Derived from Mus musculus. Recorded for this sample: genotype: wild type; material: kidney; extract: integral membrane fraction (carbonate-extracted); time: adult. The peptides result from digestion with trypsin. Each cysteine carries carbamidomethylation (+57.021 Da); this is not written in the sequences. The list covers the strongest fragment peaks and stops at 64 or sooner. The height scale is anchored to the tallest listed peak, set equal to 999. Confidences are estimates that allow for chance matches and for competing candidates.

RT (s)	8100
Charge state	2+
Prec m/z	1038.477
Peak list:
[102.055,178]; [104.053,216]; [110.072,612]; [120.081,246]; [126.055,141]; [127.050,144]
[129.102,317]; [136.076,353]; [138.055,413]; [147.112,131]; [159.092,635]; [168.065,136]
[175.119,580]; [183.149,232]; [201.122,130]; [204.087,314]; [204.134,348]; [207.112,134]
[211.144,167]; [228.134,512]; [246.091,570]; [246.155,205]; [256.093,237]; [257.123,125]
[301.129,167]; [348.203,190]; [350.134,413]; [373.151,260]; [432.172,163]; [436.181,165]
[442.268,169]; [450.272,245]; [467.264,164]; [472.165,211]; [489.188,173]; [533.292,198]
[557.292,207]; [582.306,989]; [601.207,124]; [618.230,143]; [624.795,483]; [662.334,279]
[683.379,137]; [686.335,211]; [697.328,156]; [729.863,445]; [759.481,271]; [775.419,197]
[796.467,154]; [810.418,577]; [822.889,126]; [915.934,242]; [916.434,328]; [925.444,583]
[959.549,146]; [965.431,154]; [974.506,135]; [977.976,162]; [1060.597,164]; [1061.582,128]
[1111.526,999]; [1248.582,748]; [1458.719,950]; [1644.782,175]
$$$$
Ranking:
#1 MNWGEPIHWDLDMYIR 99%
Elemental formula: C95H134N24O25S2
Theoretical neutral mass: 2074.9393 Da
Explained intensity: 63%
Cleavages seen: 11 of 15
Neutral mass: 2074.939 Da
Identified fragments:
- 102.055: immonium E
- 104.053: immonium M
- 110.072: immonium H
- 136.076: immonium Y
- 159.092: immonium W
- 175.119: y1
- 183.149: int. PI-CO
- 211.144: int. PI
- 246.091: b2
- 301.129: int. NW
- 348.203: int. PIH
- 373.151: int. WGE
- 432.172: b3
- 472.165: b4-NH3
- 489.188: b4
- 582.306: y4
- 601.207: b5-NH3
- 618.230: b5
- 624.795: y9++
- 697.328: y5
- 729.863: y11++
- 810.418: y6
- 822.889: y13++
- 915.934: y14++
- 916.434: y14++ isotope
- 925.444: y7
- 965.431: b8
- 1111.526: y8
- 1248.582: y9
- 1458.719: y11
- 1644.782: y13